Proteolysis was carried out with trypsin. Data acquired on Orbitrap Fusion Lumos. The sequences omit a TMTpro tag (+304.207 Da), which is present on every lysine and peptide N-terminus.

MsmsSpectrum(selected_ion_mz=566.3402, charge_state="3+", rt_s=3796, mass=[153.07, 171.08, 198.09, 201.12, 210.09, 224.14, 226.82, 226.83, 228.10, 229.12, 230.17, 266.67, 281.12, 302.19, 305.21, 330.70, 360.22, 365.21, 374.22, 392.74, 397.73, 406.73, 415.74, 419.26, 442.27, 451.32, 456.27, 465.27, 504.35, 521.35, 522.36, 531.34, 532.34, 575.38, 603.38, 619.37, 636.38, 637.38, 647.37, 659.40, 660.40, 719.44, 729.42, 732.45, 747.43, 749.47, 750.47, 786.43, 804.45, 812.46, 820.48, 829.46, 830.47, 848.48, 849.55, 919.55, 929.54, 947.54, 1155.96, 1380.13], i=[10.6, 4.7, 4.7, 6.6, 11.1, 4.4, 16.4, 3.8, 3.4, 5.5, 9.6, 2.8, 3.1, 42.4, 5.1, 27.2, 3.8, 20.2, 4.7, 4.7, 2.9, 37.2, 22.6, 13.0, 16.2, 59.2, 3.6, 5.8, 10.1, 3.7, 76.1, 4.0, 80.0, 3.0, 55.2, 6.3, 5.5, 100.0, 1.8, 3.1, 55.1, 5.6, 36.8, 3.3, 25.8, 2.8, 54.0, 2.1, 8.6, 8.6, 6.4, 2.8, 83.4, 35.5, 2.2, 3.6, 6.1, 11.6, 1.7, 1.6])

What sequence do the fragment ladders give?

The 3+ precursor at m/z 566.3402 corresponds to a neutral mass of 1695.999 Da.

Take water plus a proton (19.018) as the start and read the y series from the C-terminus:
y1 451.32: +432.30 = K(+304.21)
y2 522.36: +71.04 = A
y3 637.38: +115.02 = D
y4 750.47: +113.09 = L/I
Mass difference, last y ion to MH+: 946.54 = an unread stretch

b series, read from the N-terminus, starting from a proton (1.007):
b? 419.26: +418.25 = a mass that would fit N, or G + G, after taking off the terminal +304.21
b? 532.34: +113.08 = L/I
b? 603.38: +71.04 = A
b? 660.40: +57.02 = G
b? 747.43: +87.03 = S
b? 848.48: +101.05 = T
b? 947.54: +99.06 = V

So far the sequence reads [418.25]LAGSTVLDAK, with masses in place of the unread parts. Mass does not tell L from I, so L stands for either.

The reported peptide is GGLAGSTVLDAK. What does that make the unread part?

(+304.21)-GG accounts for the 418.25 gap (calc. 418.250).
Whole peptide: calculated 1696.002 Da, measured 1695.999.

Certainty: 99%
Matched peaks: y1 +K at 451.32, y2 +A at 522.36, y3 +D at 637.38, y4 +L at 750.47, b2 +GG at 419.26, b3 +L at 532.34, b4 +A at 603.38, b5 +G at 660.40, b6 +S at 747.43, b7 +T at 848.48, b8 +V at 947.54, y3-H2O at 619.37, y4-H2O at 732.45, b6-H2O at 729.42, b7-H2O at 830.47, b8-H2O at 929.54, a3 at 504.35, a4 at 575.38, a6 at 719.44, a7 at 820.48, a8 at 919.55, int TV at 201.12, int LD at 229.12, tag ion at 305.21